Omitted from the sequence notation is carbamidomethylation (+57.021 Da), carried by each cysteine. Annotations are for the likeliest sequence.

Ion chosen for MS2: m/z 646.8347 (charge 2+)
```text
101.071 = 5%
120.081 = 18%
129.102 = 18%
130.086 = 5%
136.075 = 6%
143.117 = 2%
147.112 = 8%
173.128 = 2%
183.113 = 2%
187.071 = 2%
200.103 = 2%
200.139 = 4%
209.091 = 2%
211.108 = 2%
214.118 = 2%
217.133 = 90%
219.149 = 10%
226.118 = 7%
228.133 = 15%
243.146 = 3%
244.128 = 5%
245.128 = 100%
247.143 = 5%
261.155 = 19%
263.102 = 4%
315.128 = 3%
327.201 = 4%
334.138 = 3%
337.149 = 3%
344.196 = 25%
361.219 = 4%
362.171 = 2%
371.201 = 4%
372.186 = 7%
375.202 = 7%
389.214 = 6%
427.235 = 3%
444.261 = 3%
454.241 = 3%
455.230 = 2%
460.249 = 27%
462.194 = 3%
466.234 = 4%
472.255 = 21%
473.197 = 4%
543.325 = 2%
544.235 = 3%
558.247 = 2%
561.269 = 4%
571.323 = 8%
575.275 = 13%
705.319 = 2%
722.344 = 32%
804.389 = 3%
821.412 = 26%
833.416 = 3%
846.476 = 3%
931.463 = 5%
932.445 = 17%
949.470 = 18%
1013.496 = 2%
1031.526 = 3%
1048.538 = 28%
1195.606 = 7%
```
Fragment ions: imm Q = 101.07, imm F = 120.08, y1-H2O = 129.10, y1-NH3 = 130.09, y1 = 147.11, internal DA = 187.07, internal AQ = 200.10, internal VQ-CO = 200.14, a2 = 217.13, internal FV-CO = 219.15, internal VQ = 228.13, y2-H2O = 243.15, y2-NH3 = 244.13, b2 = 245.13, internal FV = 247.14, y2 = 261.16, internal FD = 263.10, internal DAQ = 315.13, internal VQV = 327.20, internal FDA = 334.14, b3 = 344.20, internal VFD = 362.17, y3-H2O = 371.20, y3-NH3 = 372.19, internal FVQ = 375.20, y3 = 389.21, a4 = 444.26, b4-H2O = 454.24, b4-NH3 = 455.23, y4 = 460.25, internal FDAQ = 462.19, y8-H2O++ = 466.23, b4 = 472.26, a5 = 543.33, y5-NH3 = 558.25, b5 = 571.32, y5 = 575.28, y6-NH3 = 705.32, y6 = 722.34, y7-NH3 = 804.39, y7 = 821.41, b7 = 833.42, y8-H2O = 931.46, y8-NH3 = 932.45, y8 = 949.47, y9 = 1048.54, y10 = 1195.61
Matches:
1. PFVQVFDAQNK, 99%
Mods: none; Formula: C60H89N15O17; Calculated mass: 1291.6561 Da; Mass error: -1.0 ppm; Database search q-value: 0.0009; Taxon: Dictyostelium discoideum; Observed mass: 1291.655 Da; Residues whose order the peaks leave open: none

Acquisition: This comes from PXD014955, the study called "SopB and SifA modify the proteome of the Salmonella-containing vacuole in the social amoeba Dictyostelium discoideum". The study's record names Dictyostelium discoideum and Salmonella enterica subsp. enterica serovar Typhimurium str. 14028S. Conditions of this sample: fraction: gel slice 6. The proteins were cleaved with trypsin. The spectra come from Q Exactive, and fragmentation was by HCD.